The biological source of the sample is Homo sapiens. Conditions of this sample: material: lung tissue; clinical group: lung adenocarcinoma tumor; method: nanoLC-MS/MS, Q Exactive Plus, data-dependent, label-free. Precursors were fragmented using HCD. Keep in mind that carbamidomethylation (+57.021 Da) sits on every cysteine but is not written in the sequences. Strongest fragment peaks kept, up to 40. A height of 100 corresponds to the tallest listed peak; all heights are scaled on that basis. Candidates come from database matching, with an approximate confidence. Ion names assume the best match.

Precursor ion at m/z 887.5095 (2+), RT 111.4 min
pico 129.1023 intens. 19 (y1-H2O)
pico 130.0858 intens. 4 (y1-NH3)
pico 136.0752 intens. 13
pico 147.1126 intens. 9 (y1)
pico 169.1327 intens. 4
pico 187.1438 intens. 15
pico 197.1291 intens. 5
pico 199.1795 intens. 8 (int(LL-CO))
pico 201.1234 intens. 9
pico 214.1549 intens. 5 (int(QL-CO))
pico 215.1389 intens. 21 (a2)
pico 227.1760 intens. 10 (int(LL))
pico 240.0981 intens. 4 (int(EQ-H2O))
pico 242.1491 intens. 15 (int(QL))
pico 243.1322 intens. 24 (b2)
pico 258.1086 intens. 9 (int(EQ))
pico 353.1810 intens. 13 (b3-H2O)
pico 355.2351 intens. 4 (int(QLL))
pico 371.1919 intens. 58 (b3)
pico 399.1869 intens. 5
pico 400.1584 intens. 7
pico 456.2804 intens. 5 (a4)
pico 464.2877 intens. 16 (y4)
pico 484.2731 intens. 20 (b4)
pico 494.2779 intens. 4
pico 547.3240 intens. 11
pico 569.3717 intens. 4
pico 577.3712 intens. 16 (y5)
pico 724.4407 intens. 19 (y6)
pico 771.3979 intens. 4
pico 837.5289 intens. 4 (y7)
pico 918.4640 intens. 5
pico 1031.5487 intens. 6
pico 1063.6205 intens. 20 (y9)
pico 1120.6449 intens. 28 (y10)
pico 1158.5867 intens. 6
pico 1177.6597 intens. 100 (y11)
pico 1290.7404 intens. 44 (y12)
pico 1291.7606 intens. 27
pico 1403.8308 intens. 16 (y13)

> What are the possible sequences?
  LEQLLGGPEIFLGFLK: 99%